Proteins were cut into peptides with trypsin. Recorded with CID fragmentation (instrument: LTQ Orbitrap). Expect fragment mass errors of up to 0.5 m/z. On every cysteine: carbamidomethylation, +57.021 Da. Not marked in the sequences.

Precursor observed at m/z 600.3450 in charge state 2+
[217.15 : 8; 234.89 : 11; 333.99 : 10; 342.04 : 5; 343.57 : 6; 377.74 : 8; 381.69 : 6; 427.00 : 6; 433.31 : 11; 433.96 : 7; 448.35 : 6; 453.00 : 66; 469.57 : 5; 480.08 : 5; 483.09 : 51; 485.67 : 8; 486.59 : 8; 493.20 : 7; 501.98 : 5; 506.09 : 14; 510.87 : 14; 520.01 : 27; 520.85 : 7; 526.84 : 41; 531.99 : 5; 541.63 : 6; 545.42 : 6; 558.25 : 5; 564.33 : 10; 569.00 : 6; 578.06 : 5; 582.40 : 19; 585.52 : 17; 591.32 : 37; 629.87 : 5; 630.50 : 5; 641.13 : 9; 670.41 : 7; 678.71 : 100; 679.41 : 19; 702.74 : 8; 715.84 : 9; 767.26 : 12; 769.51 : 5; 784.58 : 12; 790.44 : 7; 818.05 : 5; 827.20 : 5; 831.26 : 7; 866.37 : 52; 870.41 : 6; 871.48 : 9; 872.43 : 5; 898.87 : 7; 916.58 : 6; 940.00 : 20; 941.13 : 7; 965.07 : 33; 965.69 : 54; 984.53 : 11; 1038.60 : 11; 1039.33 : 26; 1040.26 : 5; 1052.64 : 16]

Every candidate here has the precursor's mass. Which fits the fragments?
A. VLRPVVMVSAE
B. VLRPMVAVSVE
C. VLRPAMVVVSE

Selected: C, VLRPAMVVVSE. Matches (b and y ions) = 3 for A, 8 for B and 12 for C.

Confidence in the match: firm, 99%
Identified fragments: y2+ (234.89), y3+ (333.99), y4+ (433.31), b4-H2O+ (448.35), b9++ (483.09), b10++ (526.84), precursor-H2O++ (591.32), b7+ (767.26), y8+ (831.26), b8+ (866.37), b9+ (965.69), b10+ (1052.64)